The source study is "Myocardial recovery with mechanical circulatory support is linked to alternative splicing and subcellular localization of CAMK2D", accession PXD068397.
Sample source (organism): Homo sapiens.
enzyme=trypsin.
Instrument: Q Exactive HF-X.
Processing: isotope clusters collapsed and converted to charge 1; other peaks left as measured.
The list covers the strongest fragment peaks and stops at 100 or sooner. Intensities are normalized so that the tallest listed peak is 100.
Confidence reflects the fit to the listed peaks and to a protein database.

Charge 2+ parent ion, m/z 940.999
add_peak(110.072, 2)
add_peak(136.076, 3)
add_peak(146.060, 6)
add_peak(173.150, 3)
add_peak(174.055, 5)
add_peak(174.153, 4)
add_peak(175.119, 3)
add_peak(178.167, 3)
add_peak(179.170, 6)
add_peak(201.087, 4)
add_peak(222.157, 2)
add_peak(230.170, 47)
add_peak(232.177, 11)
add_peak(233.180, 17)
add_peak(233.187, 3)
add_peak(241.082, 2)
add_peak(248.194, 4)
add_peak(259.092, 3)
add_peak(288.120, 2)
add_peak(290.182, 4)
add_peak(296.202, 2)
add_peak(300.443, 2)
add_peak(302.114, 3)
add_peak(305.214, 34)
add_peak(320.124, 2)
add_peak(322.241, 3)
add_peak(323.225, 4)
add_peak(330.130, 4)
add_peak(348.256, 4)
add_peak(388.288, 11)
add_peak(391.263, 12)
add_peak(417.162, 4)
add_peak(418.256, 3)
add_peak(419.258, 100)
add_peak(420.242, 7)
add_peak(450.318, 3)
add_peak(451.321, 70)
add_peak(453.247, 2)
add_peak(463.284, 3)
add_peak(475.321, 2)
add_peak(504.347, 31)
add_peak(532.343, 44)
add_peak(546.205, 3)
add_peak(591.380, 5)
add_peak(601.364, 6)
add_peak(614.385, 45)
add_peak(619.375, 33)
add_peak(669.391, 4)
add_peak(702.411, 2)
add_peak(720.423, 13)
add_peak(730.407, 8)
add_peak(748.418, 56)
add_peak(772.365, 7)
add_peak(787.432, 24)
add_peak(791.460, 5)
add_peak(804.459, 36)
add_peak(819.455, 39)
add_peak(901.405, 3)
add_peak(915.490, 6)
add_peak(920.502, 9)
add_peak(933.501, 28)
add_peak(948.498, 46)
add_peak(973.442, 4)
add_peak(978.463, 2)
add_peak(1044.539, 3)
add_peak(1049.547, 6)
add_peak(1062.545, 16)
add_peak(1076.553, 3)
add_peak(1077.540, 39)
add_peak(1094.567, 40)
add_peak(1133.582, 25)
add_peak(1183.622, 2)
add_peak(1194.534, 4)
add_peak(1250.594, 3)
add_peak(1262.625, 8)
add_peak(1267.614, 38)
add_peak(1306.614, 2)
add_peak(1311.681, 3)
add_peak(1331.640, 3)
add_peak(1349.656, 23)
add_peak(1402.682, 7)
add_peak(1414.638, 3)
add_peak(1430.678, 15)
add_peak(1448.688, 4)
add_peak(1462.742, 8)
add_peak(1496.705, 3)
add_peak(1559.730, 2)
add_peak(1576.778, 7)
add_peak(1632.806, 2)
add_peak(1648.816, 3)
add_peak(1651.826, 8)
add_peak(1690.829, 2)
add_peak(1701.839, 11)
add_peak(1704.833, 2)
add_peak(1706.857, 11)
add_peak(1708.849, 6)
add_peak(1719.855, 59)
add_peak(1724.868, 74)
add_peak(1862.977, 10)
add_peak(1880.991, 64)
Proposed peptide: [TMTpro]-NISEAEEW[Trp->Kynurenin]YK[TMTpro] (90%)
Monoisotopic mass: 1879.9813 Da; Protein: Desmin (DES, P17661); Residues: 288-297; Species: Homo sapiens; Order not shown by the fragments: none
Annotated peaks: 136.076 -> Y immonium, 201.087 -> int EA, 241.082 -> int EE-H2O, 259.092 -> int EE, 288.120 -> int SEA, 302.114 -> int EW[Trp->Kynurenin]-H2O, 305.214 -> whole tag, 320.124 -> int EW[Trp->Kynurenin], 330.130 -> int EAE, 391.263 -> a1, 417.162 -> int SEAE, 419.258 -> b1, 451.321 -> y1, 504.347 -> a2, 532.343 -> b2, 591.380 -> a3, 601.364 -> b3-H2O, 614.385 -> y2, 619.375 -> b3, 720.423 -> a4, 730.407 -> b4-H2O, 748.418 -> b4, 787.432 -> y3-NH3, 791.460 -> a5, 804.459 -> y3, 819.455 -> b5, 915.490 -> y4-H2O, 920.502 -> a6, 933.501 -> y4, 948.498 -> b6, 1044.539 -> y5-H2O, 1049.547 -> a7, 1062.545 -> y5, 1077.540 -> b7, 1133.582 -> y6, 1250.594 -> b8-NH3, 1262.625 -> y7, 1267.614 -> b8, 1331.640 -> y8-H2O, 1349.656 -> y8, 1402.682 -> a9, 1430.678 -> b9, 1462.742 -> y9, 1880.991 -> precursor